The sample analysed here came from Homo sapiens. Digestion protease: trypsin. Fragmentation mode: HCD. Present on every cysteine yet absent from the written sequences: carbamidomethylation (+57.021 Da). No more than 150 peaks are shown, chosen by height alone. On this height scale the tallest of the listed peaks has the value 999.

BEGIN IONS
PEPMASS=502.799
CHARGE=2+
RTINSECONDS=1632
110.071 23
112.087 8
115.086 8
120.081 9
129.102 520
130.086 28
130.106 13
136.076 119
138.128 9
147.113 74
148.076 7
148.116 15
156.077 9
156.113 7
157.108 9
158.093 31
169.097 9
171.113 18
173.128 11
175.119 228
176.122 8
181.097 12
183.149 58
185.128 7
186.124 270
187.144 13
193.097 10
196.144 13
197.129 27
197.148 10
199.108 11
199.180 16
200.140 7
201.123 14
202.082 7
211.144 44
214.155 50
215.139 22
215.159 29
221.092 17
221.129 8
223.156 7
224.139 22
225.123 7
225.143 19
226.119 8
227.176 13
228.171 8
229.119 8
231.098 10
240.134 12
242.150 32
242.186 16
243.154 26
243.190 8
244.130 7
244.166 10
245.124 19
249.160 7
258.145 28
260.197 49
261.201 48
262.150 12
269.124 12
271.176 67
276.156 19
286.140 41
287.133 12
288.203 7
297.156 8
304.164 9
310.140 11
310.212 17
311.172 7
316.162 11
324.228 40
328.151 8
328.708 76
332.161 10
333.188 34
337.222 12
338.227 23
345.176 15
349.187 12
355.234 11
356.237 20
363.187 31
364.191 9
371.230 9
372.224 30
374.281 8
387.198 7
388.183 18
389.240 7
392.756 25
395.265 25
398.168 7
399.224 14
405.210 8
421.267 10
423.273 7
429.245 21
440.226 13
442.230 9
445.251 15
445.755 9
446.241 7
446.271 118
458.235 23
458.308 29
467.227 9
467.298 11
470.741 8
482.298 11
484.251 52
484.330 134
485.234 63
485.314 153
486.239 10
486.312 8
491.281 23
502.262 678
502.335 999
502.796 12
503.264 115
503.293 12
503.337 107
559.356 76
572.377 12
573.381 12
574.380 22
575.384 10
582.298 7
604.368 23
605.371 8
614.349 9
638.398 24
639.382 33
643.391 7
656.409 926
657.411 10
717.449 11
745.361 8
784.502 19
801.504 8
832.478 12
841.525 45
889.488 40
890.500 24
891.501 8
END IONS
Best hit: YGKPILASR
Confidence: confident
Lower-ranked matches: -
PTMs: none
Chemical formula: C46H77N13O12
Matched intensity: 37%
Precursor neutral mass: 1003.583 Da
Order not shown by the fragments: none
Matched peaks:
y1 175.119
y2 262.150
y3 333.188
y4 446.271
y5 559.356
y6 656.409
y6++ 328.708
y7 784.502
y7++ 392.756
y8 841.525
y8++ 421.267
b2 221.092
b3 349.187
b4 446.241
b7++ 372.224
y1-H2O 157.108
y1-NH3 158.093
y2-NH3 245.124
y3-NH3 316.162
y4-NH3 429.245
y5-H2O++ 271.176
y6-H2O 638.398
y6-NH3 639.382
b3-NH3 332.161
a2 193.097
prec++ 502.796
int. PI-CO 183.149
int. LA 185.128
int. GK 186.124
int. IL-CO 199.180
int. PI 211.144
int. IL 227.176
int. PIL 324.228
int. PILA 395.265
int. PILAS 482.298
immonium R-NH3 112.087
immonium Y 136.076
y1 isotope 176.122
prec++ isotope 503.293
y6 isotope 657.411